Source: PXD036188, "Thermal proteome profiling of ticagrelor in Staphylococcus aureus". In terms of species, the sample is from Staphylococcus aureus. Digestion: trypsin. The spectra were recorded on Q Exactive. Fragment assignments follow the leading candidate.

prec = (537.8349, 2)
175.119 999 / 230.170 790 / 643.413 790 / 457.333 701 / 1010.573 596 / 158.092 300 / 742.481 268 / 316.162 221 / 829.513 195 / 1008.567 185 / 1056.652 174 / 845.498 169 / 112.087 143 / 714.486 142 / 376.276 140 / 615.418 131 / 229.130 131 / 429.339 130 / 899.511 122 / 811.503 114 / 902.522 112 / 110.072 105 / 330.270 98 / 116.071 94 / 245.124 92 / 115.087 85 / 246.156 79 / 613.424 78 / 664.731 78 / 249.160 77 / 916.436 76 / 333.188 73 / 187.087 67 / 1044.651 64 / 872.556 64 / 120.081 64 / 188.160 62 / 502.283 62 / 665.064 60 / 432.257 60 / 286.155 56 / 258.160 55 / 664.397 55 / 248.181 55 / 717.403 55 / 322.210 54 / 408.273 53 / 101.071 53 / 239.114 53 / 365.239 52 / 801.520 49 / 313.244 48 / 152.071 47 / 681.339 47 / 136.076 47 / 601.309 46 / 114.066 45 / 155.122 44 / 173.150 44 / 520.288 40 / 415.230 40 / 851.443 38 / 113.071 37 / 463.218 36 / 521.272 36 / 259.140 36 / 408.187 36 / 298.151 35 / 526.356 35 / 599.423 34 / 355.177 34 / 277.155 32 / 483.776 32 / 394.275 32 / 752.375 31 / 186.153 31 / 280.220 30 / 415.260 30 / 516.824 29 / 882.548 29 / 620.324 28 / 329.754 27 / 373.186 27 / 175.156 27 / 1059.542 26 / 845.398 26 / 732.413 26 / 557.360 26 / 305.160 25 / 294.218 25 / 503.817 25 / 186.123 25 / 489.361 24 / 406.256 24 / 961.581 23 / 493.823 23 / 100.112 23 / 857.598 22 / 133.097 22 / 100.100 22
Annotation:
  112.087 imm. R-NH3
  158.092 y1-NH3
  175.119 y1
  229.130 y2-NH3
  230.170 intact tag
  246.156 y2
  258.160 internal VW-CO
  286.155 internal VW
  316.162 y3-NH3
  330.270 a1
  333.188 y3
  355.177 internal WVS-H2O
  373.186 internal WVS
  406.256 b5-H2O^2+
  415.230 y4-NH3
  415.260 b5^2+
  429.339 a2
  432.257 y4
  457.333 b2
  601.309 y5-NH3
  615.418 a3
  643.413 b3
  714.486 a4
  717.403 y6
  742.481 b4
  801.520 a5
  811.503 b5-H2O
  829.513 b5
  882.548 b6-H2O
Assignment: (tmt)-KVWVSAR
Est. probability: 55%
Not ruled out: K(tmt)VWVSAR, probability 20%
The peaks do not settle the modification site.
Neutral mass: 1073.655 Da